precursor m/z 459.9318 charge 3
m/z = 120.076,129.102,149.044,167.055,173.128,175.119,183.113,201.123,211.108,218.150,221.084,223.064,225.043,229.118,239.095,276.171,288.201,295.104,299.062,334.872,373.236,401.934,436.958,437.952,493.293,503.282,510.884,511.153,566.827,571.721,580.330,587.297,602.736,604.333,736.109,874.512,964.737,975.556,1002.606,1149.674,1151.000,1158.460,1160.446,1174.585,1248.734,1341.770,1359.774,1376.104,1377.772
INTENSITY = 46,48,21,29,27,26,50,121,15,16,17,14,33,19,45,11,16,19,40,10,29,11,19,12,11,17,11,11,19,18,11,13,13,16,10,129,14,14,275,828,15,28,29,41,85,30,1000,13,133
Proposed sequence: EVFKERSTILR
How sure: very strong
Next best: nothing close
Formula: C61H104N18O18
Calculated monoisotopic mass: 1376.7776 Da
Explained intensity: 46%
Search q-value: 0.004
Protein: Leucine zipper protein 2 (LUZP2, Q86TE4)
Residues: 33-43
Protein's organism: Homo sapiens
Interpreted peaks: 175.119 -> y1 | 201.123 -> a2 | 211.108 -> b2-18 | 229.118 -> b2 | 276.171 -> int. FK | 288.201 -> y2 | 334.872 -> y8(3+) | 373.236 -> y6(2+) | 493.293 -> y8-17(2+) | 566.827 -> y9-17(2+) | 874.512 -> y7 | 1002.606 -> y8 | 1149.674 -> y9 | 1248.734 -> y10

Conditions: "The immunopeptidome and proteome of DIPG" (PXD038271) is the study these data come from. Taxon: Homo sapiens. The samples were not digested with a protease.